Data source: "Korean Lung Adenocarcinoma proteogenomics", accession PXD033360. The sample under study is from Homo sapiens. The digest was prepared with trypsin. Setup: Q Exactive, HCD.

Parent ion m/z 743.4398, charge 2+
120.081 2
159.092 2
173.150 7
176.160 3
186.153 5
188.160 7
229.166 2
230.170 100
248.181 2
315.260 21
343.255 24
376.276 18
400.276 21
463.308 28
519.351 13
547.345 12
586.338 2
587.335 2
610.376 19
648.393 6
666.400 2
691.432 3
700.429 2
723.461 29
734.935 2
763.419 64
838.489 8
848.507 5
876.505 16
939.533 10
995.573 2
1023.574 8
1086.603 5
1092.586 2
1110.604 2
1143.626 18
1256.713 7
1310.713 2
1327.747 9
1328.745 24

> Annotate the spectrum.
376.276 y1; 463.308 y2; 610.376 y3; 723.461 y4; 838.489 y5; 939.533 y6; 1086.603 y7; 1143.626 y8; 343.255 b1; 400.276 b2; 547.345 b3; 648.393 b4; 763.419 b5; 876.505 b6; 1023.574 b7; 1110.604 b8; 1092.586 b8-H2O; 315.260 a1; 519.351 a3; 848.507 a6; 995.573 a7; 120.081 F immonium; 230.170 cleaved tag

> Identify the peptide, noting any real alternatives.
1. [+229.1629]-LGFTDLFSK[+229.1629] [secure]

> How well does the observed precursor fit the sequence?
m/z calculated: 743.4395. Resulting error: +0.4 ppm.

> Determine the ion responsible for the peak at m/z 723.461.
Identity of m/z 723.461: y4 - the last 4 residues (LFSK), charge 1+.

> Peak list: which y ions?
y1, y2, y3, y4, y5, y6, y7 and y8.

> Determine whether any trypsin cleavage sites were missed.
Zero.